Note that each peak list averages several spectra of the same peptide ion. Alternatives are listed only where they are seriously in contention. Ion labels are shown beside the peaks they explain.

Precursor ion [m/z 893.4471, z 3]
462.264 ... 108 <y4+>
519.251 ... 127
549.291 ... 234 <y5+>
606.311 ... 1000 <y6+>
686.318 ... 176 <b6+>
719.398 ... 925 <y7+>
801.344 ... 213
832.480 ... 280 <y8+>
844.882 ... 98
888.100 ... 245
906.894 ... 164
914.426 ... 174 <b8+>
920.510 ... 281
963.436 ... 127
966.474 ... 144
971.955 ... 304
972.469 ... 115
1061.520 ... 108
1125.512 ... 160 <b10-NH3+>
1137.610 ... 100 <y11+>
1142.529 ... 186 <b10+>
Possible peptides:
- SLDEIQNNDLPSNTFASILGSSLSR | 90%
Mods: none
Chemical formula: C113H184N32O43
Monoisotopic mass: 2677.3195 Da
Bond coverage: 9 of 24
Residues the ladder does not order: S1-Q6, D9-L10, P11-T14, F15-S17, S22-R25

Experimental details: Taxonomy: Zea mays. Fragmentation type: CID.